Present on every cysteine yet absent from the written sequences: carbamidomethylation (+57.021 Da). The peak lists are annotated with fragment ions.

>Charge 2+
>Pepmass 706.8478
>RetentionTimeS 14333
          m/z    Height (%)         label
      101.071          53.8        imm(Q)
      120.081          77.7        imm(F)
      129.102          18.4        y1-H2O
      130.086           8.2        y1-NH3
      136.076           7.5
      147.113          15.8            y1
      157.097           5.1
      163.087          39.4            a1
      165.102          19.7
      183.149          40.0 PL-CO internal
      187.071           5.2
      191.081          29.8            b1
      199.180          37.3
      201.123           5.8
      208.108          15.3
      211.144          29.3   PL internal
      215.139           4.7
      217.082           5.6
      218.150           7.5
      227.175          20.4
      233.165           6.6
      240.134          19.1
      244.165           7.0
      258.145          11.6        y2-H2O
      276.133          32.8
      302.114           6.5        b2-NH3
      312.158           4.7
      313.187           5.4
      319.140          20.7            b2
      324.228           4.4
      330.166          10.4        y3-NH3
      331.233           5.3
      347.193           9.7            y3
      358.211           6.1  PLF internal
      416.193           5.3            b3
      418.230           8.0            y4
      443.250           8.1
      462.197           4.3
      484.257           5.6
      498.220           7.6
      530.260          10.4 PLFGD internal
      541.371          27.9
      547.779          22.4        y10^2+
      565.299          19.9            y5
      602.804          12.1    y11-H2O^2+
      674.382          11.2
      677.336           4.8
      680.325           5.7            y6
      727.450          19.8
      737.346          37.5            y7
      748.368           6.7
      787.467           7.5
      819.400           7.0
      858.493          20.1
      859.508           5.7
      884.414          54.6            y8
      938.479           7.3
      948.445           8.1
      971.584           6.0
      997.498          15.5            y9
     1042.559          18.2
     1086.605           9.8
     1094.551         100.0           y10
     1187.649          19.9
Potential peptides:
  (+43.01)-FQPLFGDFAAEK - confident
Theoretical neutral mass: 1411.6772 Da
Share of listed intensity explained: 61%
Protein match: Ribosome biogenesis regulatory protein homolog (RRS1, Q15050)
Position in protein: 254-265
Protein's organism: Homo sapiens
Observed mass: 1411.681 Da

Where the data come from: Organism: Homo sapiens. Recorded for this sample: material: cell line; strain: SNU119. Proteolysis: trypsin. Ion dissociation was performed by HCD.